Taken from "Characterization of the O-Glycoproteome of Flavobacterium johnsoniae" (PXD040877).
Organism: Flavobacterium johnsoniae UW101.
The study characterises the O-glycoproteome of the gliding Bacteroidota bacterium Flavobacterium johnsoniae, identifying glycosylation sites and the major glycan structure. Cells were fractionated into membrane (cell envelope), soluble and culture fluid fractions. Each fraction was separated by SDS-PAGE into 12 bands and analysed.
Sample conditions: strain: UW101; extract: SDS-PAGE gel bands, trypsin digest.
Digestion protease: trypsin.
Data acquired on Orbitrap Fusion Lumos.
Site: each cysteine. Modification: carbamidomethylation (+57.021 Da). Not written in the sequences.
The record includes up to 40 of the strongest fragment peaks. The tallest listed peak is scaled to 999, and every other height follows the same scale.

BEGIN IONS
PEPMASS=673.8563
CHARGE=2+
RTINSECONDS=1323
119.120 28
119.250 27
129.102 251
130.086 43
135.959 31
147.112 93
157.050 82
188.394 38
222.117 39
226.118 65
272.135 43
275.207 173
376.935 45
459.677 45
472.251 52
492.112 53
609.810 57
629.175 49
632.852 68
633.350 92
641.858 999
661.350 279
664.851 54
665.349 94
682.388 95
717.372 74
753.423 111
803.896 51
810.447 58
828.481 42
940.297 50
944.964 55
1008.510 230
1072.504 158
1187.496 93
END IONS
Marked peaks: 129.102: y1-H2O, 130.086: y1-NH3, 147.112: y1, 272.135: b2, 275.207: y2, 472.251: b4, 641.858: parent-CH4SO++, 664.851: parent-H2O++, 665.349: parent-NH3++, 682.388: b6, 753.423: b7, 810.447: b8, 1008.510: b10-CH4SO, 1072.504: b10
Suggested sequence: RDLSPLAGM[Oxidation]DKK
Assignment confidence: near certain
Not ruled out: none in contention
Calculated monoisotopic mass: 1345.7024 Da
Precursor mass error: -3.2 ppm
Bonds covered: 7 of 11
Protein: Small ribosomal subunit protein uS3 (rpsC, A5FMZ4)
Residues the ladder does not order: R1-D2, L3-S4, P5-L6, M9-D10